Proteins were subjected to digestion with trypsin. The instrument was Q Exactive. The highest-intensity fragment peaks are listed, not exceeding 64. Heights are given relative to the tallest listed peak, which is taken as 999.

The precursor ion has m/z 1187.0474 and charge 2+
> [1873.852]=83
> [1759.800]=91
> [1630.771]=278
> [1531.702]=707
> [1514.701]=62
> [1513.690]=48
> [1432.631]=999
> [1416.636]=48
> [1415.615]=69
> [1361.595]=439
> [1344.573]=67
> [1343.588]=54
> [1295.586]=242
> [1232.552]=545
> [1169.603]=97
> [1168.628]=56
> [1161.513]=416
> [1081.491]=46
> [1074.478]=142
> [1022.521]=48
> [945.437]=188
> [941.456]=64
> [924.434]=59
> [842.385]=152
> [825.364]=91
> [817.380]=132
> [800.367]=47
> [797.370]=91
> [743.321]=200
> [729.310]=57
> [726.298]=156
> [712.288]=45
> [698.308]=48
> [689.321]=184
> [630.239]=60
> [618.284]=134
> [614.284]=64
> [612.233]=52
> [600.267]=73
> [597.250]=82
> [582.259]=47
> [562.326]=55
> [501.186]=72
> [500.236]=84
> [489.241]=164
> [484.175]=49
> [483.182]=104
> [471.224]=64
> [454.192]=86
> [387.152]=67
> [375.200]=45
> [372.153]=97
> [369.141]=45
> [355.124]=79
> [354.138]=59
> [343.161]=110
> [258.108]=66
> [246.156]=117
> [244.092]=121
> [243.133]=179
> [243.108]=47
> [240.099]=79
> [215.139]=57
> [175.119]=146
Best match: LEEQNEVVAEASEQQAENEAR
Match probability: 99%
Also possible: none
Chemical formula: C95H153N29O42
Observed mass: 2372.080 Da
Order taken from the database: L1-E2, E3-Q4
Interpreted peaks: 175.12 = y1 | 215.14 = a2 | 240.10 = internal-EQ-H2O | 243.11 = internal-QN | 243.13 = b2 | 244.09 = internal-NE | 246.16 = y2 | 258.11 = internal-EQ | 343.16 = internal-NEV | 369.14 = internal-EEQ-H2O | 372.15 = internal-EQN | 375.20 = y3 | 387.15 = internal-EEQ | 471.22 = internal-QNEV | 489.24 = y4 | 500.24 = b4 | 597.25 = b5-NH3 | 614.28 = b5 | 618.28 = y5 | 689.32 = y6 | 726.30 = b6-NH3 | 743.32 = b6 | 817.38 = y7 | 825.36 = b7-NH3 | 842.39 = b7 | 924.43 = b8-NH3 | 941.46 = b8 | 945.44 = y8 | 1074.48 = y9 | 1161.51 = y10 | 1232.55 = y11 | 1343.59 = y12-H2O | 1344.57 = y12-NH3 | 1361.60 = y12 | 1415.62 = y13-NH3 | 1432.63 = y13 | 1513.69 = y14-H2O | 1514.70 = y14-H2O isotope | 1531.70 = y14 | 1630.77 = y15 | 1759.80 = y16 | 1873.85 = y17